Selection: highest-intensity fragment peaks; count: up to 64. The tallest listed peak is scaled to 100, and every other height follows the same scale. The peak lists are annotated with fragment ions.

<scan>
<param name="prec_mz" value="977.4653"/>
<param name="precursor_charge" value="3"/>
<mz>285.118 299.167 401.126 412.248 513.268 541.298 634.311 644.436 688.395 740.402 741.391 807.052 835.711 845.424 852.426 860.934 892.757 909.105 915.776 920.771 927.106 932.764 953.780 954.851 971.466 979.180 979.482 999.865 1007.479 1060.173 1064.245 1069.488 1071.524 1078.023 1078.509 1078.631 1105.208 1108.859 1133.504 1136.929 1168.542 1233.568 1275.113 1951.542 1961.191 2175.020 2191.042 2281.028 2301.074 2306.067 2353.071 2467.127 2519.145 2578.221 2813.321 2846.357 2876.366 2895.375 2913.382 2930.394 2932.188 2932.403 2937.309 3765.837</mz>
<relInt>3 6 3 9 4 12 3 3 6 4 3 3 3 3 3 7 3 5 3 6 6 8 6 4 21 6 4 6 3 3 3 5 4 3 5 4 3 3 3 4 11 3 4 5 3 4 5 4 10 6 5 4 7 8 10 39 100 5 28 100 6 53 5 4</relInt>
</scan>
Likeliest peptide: not identified
Precursor neutral mass: 2929.374 Da

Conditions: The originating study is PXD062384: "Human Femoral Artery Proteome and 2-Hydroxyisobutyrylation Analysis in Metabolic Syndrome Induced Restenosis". The biological material was derived from Homo sapiens. The digesting enzyme was trypsin. Acquired on timsTOF Pro. The software merged each recognised isotope cluster into one peak at charge 1.